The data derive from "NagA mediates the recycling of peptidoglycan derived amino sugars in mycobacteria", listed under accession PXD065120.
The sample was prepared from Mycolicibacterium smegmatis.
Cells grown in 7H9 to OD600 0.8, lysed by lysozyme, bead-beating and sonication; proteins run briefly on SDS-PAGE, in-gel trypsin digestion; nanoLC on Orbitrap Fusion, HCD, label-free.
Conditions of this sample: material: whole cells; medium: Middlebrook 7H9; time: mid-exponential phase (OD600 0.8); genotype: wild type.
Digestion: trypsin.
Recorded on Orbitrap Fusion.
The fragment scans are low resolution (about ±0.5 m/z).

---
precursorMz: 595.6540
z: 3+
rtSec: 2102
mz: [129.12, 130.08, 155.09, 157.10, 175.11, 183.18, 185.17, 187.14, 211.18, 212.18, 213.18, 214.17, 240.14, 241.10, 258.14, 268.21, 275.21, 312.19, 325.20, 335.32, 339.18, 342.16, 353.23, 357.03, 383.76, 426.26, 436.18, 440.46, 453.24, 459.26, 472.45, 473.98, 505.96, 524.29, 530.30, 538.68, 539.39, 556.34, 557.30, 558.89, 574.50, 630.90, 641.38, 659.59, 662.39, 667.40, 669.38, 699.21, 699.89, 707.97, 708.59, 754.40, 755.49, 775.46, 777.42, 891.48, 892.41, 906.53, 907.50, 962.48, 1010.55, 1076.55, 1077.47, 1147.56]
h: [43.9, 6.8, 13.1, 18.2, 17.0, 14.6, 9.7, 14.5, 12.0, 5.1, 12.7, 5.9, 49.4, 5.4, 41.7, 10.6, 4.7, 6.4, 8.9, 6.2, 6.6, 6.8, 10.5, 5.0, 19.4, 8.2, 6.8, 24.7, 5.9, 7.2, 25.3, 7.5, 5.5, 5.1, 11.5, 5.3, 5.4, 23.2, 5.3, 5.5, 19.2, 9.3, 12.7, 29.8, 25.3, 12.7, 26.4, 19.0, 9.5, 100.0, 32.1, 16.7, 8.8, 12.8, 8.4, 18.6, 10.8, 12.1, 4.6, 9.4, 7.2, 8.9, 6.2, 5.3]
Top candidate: FRDHIPLMIGGSGEKK - 90%; else GVTLPGLANAHSHAFHR - 5%
Elemental formula: C79H129N23O22S
Monoisotopic mass: 1783.9403 Da
Precursor mass error: -0.1 ppm
Matched intensity: 32%
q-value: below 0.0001
Source protein: Luciferase-like oxidoreductase (MSMEI_3535, I7FMR4)
Location: 172-187
Observed mass: 1783.940 Da
Peak assignments (top candidate):
129.12  y_1-H2O
258.14  y_2-NH3
275.21  y_2
335.32  b_5++
383.76  b_6++
440.46  b_7++
505.96  b_8++
530.30  y_5-H2O
539.39  b_4-NH3
556.34  b_4
557.30  b_4 iso1
558.89  y_11++
641.38  a_5
662.39  y_7
669.38  b_5
775.46  y_8
906.53  y_9
907.50  y_9 iso1
1010.55  b_8